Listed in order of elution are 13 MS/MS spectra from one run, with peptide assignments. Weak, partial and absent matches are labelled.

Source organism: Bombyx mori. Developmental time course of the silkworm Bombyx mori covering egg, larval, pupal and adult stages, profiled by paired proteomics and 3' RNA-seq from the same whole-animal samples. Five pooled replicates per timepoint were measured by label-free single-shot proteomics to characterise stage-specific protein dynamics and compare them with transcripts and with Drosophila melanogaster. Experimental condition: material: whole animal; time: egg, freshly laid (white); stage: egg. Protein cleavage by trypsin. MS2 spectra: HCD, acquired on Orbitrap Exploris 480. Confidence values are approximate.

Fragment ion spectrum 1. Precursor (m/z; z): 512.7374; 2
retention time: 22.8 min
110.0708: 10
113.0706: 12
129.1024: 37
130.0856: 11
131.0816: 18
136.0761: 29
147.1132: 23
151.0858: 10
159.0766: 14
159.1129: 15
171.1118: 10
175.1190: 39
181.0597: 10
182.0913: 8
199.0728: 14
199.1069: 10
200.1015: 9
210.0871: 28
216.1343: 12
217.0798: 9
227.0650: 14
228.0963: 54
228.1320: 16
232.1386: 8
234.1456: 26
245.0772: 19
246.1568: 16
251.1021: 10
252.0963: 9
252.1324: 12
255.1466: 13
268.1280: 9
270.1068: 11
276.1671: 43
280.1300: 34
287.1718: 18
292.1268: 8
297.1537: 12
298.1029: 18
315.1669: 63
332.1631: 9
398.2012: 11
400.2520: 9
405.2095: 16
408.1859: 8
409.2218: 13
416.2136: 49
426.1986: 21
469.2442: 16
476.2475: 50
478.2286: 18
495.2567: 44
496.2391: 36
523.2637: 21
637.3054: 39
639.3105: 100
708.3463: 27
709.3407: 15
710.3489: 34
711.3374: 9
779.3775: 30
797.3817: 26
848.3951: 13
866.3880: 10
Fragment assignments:
y_1+ +R 175.12
y_2+ +T 276.17
y_3+ +E 405.21
y_4+ +A 476.25
y_5+ +Y 639.31
y_6+ +A 710.35
y_7+ +S 797.38
b_2+ +AS 159.08
b_3+ +S[Dehydrated] 228.10
y_8-H2O+ 848.40
b_3-H2O+ 210.09
a_2+ 131.08
a_3+ 200.10
immonium Y 136.08
Peptide: ASS[Dehydrated]SAYAETR
ID confidence: fair, 80%
Alternatives: ASSS[Dehydrated]AYAETR, speculative, 10%

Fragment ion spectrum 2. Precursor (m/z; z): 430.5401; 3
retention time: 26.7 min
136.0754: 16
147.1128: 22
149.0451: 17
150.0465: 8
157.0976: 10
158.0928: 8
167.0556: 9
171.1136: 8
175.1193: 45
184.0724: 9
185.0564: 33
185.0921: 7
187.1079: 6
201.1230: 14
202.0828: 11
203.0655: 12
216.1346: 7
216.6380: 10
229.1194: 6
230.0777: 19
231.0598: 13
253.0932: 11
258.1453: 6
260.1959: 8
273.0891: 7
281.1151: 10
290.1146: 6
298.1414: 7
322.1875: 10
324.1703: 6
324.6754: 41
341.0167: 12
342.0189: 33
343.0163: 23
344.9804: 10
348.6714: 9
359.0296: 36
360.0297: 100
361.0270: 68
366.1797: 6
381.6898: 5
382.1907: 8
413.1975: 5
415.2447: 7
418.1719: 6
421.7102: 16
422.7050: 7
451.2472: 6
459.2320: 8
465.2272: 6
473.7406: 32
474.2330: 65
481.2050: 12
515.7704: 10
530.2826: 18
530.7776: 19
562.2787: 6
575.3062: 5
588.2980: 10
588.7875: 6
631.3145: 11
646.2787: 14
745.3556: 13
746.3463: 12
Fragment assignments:
y_1+ +R 175.12
y_3++ +TR 216.64
y_5++ +SE 324.68
y_6++ +N[Deamidated] 382.19
y_8++ +SP 474.23
y_9++ +L 530.78
b_2+ +ND 230.08
y_1-NH3+ 158.09
y_3-NH3+ 415.24
y_5-NH3+ 631.31
y_6-H2O+ 745.36
y_6-NH3+ 746.35
y_7-H2O++ 421.71
y_8-H2O++ 465.23
a_2+ 202.08
Peptide: NDLSPN[Deamidated]SETRR
ID confidence: good, 95%

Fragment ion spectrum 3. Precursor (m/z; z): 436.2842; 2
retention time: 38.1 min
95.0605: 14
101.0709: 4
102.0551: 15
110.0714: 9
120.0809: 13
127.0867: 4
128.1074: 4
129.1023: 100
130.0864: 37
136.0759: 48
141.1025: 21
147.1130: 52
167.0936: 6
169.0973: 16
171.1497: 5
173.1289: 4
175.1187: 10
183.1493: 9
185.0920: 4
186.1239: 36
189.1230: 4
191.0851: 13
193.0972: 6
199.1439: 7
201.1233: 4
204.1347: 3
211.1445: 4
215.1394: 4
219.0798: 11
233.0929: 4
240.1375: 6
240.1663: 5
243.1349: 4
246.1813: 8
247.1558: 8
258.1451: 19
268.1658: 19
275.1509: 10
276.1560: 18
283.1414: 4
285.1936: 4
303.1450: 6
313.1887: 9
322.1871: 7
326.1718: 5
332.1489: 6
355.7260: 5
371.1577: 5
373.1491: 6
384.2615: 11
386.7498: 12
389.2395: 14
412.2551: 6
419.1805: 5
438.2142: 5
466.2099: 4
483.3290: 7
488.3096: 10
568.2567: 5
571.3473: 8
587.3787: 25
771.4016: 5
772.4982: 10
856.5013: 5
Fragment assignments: none
Peptide: not identified

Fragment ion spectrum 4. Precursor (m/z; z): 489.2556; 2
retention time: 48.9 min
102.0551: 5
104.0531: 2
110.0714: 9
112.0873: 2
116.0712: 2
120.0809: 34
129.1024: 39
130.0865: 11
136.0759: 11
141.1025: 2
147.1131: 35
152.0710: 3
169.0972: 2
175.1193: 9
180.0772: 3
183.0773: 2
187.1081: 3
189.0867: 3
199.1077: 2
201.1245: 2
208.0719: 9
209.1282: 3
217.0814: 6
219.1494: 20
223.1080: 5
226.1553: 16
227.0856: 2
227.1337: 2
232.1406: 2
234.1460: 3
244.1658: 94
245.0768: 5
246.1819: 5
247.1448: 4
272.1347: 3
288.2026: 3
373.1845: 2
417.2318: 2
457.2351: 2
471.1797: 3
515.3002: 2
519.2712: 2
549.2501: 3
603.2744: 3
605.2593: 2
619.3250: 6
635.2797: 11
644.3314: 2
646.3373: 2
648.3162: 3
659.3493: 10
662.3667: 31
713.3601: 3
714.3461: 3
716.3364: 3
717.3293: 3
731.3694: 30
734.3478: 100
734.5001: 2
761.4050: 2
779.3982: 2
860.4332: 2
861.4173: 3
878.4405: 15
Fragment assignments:
y_1+ +K 147.11
y_2+ +P 244.17
y_5+ +ERD 644.33
y_6+ +S 731.37
y_7+ +F 878.44
b_2+ +VF 247.14
b_5+ +SER 619.33
b_6+ +D 734.35
y_1-H2O+ 129.10
y_1-NH3+ 130.09
y_2-H2O+ 226.16
y_6-H2O+ 713.36
y_6-NH3+ 714.35
y_7-H2O+ 860.43
y_7-NH3+ 861.42
b_6-H2O+ 716.34
a_2+ 219.15
internal-SE-CO 189.09
internal-SE 217.08
internal-RD 272.13
internal-SER 373.18
immonium E 102.06
immonium R-NH3 112.09
immonium F 120.08
Peptide: VFSERDPK
ID confidence: firm, 99%

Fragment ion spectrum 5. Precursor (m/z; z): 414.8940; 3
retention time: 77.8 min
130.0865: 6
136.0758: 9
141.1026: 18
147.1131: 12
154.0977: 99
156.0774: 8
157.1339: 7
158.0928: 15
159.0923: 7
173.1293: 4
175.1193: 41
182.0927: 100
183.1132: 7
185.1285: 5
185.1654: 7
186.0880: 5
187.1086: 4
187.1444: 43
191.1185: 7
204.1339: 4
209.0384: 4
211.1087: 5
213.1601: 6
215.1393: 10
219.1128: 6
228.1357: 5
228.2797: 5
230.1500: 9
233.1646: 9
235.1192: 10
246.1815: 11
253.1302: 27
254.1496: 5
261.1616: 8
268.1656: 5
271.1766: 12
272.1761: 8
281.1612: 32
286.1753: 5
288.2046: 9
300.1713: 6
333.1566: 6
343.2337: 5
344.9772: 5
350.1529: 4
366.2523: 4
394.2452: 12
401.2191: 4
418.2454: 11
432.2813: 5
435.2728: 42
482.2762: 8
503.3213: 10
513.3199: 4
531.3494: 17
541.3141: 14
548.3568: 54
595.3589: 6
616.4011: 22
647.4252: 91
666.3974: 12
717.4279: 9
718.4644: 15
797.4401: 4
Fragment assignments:
y_1+ +H 156.08
y_2+ +P 253.13
y_3++ +K 191.12
y_4+ +T 482.28
y_5+ +L 595.36
y_6+ +A 666.40
y_7+ +M 797.44
b_2+ +LN 228.14
y_2-H2O+ 235.12
b_2-NH3+ 211.11
b_3-H2O+ 281.16
a_3+ 271.18
Peptide: LNAFMALTKPH
ID confidence: good, 90%

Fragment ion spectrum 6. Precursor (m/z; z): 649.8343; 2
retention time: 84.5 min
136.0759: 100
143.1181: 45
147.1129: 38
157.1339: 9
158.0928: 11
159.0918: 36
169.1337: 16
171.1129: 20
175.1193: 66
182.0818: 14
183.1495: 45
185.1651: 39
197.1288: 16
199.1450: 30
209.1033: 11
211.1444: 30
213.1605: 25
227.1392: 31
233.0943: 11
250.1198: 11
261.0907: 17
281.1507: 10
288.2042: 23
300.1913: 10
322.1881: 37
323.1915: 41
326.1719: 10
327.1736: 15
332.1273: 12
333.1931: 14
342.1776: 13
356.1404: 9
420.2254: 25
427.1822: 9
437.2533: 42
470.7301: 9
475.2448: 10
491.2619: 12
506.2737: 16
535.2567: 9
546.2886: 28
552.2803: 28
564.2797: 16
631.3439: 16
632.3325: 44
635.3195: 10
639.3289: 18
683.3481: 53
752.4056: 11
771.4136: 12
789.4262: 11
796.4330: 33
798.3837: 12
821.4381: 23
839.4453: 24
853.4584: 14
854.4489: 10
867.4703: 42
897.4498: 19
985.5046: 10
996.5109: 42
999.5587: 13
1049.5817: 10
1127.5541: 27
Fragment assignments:
y_1+ +R 175.12
y_2+ +L 288.20
y_4+ +EE 546.29
y_5+ +H 683.35
y_5++ 342.18
y_6+ +L 796.43
y_7+ +A 867.47
y_8+ +E 996.51
y_9+ +M 1127.55
y_9++ 564.28
b_2+ +GL 171.11
y_1-NH3+ 158.09
a_2+ 143.12
internal-ALH 322.19
internal-MEA 332.13
Peptide: GLMEALHEELR picked at isotope +1
ID confidence: firm, 99%

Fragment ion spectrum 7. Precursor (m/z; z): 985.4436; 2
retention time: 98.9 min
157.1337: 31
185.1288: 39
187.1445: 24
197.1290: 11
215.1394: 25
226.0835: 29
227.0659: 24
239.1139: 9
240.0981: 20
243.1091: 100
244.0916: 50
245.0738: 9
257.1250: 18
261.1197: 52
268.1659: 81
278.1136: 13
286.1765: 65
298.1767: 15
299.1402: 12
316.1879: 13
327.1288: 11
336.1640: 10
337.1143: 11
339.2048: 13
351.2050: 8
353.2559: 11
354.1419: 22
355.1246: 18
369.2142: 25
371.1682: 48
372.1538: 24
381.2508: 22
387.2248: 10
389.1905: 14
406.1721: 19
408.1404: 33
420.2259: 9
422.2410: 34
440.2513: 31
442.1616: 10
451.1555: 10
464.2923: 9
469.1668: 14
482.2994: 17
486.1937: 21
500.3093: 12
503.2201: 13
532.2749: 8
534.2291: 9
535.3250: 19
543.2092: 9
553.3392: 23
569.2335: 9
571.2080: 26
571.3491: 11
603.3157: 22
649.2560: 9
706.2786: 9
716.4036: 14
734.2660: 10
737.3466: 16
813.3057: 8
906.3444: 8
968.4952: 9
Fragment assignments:
y_2+ +QN 261.12
y_4+ +NQ 503.22
b_2+ +AL 185.13
b_3+ +T 286.18
b_5+ +IT 500.31
b_6+ +A 571.35
y_2-H2O+ 243.11
y_2-NH3+ 244.09
y_3-H2O+ 371.17
y_3-NH3+ 372.15
y_4-NH3+ 486.19
y_5-NH3+ 649.26
b_3-H2O+ 268.17
b_4-H2O+ 381.25
b_5-H2O+ 482.30
b_6-H2O+ 553.34
b_7-H2O+ 716.40
a_2+ 157.13
internal-TIT-H2O 298.18
internal-TIT 316.19
internal-TITA 387.22
internal-YNQ 406.17
internal-YDE 408.14
internal-YYD 442.16
internal-YNQQ 534.23
internal-YYNQ 569.23
internal-YYDE 571.21
Peptide: ALTITAYYDEYYNQQN
ID confidence: good, 90%

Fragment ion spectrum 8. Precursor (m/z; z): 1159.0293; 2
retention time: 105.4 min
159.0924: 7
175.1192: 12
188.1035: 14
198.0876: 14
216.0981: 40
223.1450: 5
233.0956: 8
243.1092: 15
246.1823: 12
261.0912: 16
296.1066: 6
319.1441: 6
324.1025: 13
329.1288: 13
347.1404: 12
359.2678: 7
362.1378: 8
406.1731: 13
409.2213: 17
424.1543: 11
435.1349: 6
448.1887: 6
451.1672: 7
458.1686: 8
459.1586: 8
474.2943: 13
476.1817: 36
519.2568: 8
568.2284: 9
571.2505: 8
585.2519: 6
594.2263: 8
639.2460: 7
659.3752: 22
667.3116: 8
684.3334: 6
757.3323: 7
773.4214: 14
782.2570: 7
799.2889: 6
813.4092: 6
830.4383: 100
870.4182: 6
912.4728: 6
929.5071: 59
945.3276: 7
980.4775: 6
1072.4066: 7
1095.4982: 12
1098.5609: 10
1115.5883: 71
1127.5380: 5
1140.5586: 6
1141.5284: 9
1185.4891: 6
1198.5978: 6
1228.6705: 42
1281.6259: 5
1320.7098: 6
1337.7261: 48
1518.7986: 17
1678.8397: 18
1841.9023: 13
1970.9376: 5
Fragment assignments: none
Peptide: no peptide assigned

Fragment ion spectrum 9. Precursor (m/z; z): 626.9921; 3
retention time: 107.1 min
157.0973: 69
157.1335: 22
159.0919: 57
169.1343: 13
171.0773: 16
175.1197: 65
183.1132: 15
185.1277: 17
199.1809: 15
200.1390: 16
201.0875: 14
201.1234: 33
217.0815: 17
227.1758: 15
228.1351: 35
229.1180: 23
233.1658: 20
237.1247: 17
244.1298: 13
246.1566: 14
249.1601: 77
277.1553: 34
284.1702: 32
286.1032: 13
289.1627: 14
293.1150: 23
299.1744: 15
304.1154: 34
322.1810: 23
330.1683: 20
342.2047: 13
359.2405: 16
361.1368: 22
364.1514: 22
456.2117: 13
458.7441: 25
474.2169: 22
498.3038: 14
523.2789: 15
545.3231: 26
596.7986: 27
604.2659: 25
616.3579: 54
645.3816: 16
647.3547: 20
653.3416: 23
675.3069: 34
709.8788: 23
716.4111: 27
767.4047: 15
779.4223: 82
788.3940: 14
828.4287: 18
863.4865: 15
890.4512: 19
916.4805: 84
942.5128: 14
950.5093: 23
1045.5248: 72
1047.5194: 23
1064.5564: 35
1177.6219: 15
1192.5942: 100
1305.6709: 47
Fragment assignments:
y_1+ +R 175.12
y_2+ +A 246.16
y_3+ +L 359.24
y_4+ +W 545.32
y_5+ +A 616.36
y_6+ +Y 779.42
y_7+ +H 916.48
y_7++ 458.74
y_8+ +E 1045.52
y_9+ +F 1192.59
y_9++ 596.80
y_10+ +L 1305.67
y_10++ 653.34
y_11++ +L 709.88
y_12++ +D 767.40
b_2+ +VG 157.10
b_3+ +S 244.13
internal-LA-CO 157.13
internal-LA 185.13
internal-LL-CO 199.18
internal-DL-CO 201.12
internal-TD 217.08
internal-LL 227.18
internal-DL 229.12
internal-STD-H2O 286.10
internal-STD 304.12
internal-TDL 330.17
internal-DLL 342.20
internal-GSTD 361.14
immonium W 159.09
Peptide: VGSTDLLFEHYAWLAR picked at isotope +1
ID confidence: firm, 99%

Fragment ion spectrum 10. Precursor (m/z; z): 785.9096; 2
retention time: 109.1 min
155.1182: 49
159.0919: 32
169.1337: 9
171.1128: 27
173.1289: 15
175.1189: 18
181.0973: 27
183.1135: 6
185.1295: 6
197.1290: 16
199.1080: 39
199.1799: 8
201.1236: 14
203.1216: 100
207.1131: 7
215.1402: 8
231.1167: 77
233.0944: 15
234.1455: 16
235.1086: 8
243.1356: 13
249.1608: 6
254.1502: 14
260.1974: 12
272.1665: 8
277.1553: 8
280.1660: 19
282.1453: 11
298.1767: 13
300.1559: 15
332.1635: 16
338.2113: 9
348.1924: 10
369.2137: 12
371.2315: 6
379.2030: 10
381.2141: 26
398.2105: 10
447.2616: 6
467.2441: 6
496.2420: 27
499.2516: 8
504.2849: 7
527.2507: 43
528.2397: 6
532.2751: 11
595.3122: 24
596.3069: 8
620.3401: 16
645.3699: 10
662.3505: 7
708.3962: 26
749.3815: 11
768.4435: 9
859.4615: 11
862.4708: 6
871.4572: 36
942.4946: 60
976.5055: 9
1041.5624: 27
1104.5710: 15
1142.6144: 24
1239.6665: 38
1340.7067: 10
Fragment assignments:
y_2+ +SK 234.15
y_3+ +F 381.21
y_4+ +D 496.24
y_5+ +V 595.31
y_6+ +L 708.40
y_7+ +Y 871.46
y_8+ +A 942.49
y_9+ +V 1041.56
y_10+ +T 1142.61
y_11+ +P 1239.67
y_11++ 620.34
y_12+ +T 1340.71
b_2+ +VM 231.12
b_3+ +T 332.16
y_12-NH3++ 662.35
a_2+ 203.12
internal-VA 171.11
internal-TV-CO 173.13
internal-TP-H2O 181.10
internal-TV-H2O 183.11
internal-TP 199.11
internal-TV 201.12
internal-AY-CO 207.11
internal-MT 233.09
internal-AY 235.11
internal-YL-CO 249.16
internal-YL 277.16
internal-PTV-H2O 280.17
internal-TPT-H2O 282.15
internal-PTV 298.18
internal-TPT 300.16
internal-AYL 348.19
internal-PTVA 369.21
internal-VAYL 447.26
internal-PTVAY 532.28
Peptide: VMTPTVAYLVDFSK
ID confidence: good, 90%

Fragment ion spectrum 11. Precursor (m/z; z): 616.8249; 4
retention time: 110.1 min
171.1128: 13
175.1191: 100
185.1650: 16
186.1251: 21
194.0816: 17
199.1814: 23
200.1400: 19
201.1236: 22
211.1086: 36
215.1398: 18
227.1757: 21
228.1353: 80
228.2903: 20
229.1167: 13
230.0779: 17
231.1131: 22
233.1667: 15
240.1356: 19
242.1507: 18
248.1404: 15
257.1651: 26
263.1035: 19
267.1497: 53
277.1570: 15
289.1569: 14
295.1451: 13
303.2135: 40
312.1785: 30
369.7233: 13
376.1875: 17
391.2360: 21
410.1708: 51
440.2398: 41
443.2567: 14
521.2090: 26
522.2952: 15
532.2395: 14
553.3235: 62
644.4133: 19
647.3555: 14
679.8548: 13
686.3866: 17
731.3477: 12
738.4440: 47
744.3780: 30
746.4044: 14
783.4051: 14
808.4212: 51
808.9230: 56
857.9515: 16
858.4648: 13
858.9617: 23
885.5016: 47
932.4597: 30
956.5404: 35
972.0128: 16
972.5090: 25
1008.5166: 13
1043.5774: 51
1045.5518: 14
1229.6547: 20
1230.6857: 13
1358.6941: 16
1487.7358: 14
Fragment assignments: none
Peptide: unassigned

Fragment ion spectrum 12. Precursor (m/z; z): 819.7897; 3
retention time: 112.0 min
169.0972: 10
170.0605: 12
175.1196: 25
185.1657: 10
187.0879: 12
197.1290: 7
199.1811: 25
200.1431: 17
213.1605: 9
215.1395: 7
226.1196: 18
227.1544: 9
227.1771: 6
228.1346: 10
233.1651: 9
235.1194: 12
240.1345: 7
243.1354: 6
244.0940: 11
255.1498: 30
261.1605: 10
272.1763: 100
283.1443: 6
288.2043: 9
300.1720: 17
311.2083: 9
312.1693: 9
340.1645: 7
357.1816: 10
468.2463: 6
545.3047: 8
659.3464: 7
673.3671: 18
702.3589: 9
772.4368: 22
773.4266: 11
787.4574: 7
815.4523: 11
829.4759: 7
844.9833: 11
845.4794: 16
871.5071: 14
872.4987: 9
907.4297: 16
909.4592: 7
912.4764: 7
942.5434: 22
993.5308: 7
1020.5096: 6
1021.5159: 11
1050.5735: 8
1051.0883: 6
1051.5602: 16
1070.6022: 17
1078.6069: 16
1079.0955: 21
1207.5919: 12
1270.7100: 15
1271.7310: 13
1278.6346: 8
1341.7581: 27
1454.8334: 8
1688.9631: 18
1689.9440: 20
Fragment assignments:
y_1+ +R 175.12
y_2+ +L 288.20
y_4+ +QE 545.30
y_5+ +Q 673.37
y_6+ +V 772.44
y_7+ +V 871.51
y_8+ +A 942.54
y_9+ +Q 1070.60
y_11+ +SL 1270.71
y_12+ +A 1341.76
y_13+ +I 1454.83
y_15+ +PH 1688.96
y_15++ 844.98
y_20++ 1078.61
b_2+ +WI 300.17
y_14-H2O++ 787.46
a_2+ 272.18
internal-PA 169.10
internal-IE-CO 215.14
internal-GPA 226.12
internal-VQ 228.13
internal-PH 235.12
internal-IE 243.14
y_15++ isotope 845.48
Peptide: WIGPAIEPHIASLQAVVQQELR picked at isotope +2
ID confidence: firm, 99%

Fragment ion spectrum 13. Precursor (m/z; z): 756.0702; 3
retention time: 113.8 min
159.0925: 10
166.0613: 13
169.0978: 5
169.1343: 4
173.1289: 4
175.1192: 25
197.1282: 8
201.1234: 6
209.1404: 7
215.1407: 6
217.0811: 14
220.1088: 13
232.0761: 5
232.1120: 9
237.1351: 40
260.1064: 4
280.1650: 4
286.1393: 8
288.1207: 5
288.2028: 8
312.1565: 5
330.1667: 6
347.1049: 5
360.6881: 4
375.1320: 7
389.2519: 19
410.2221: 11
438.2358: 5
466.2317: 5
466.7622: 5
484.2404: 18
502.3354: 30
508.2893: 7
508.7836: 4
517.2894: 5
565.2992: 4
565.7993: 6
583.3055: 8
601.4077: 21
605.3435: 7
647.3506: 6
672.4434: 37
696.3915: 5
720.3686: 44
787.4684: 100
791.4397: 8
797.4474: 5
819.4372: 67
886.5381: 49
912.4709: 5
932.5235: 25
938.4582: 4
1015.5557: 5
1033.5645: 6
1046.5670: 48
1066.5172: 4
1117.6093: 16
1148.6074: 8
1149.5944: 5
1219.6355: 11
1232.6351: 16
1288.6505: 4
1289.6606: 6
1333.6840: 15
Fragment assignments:
y_1+ +R 175.12
y_2+ +I 288.20
y_3+ +T 389.25
y_4+ +L 502.34
y_5+ +V 601.41
y_6+ +A 672.44
y_7+ +D 787.47
y_8+ +V 886.54
y_9+ +C[Carbamidomethyl] 1046.57
y_10+ +A 1117.61
y_11+ +D 1232.64
y_12+ +T 1333.68
b_2+ +VH 237.14
b_6+ 605.34
b_7+ +D 720.37
b_7++ 360.69
b_8+ +V 819.44
b_8++ 410.22
b_9+ +L 932.52
b_9++ 466.76
b_10+ +T 1033.56
b_10++ 517.29
b_11+ +D 1148.61
b_12+ +A 1219.64
b_10-H2O+ 1015.56
b_11-H2O++ 565.80
a_2+ 209.14
a_8+ 791.44
internal-SL-CO 173.13
internal-LT-H2O 197.13
internal-SL 201.12
internal-LT 215.14
internal-TD 217.08
internal-AC[Carbamidomethyl] 232.08
internal-C[Carbamidomethyl]V-CO 232.11
internal-C[Carbamidomethyl]V 260.11
internal-ADV 286.14
internal-TDA 288.12
internal-LTD-H2O 312.16
internal-LTD 330.17
internal-DAC[Carbamidomethyl] 347.10
internal-C[Carbamidomethyl]VD 375.13
internal-PSLAD 484.24
internal-PSLADV 583.31
Peptide: VHPSLADVLTDAC[Carbamidomethyl]VDAVLTIR picked at isotope +1
ID confidence: firm, 99%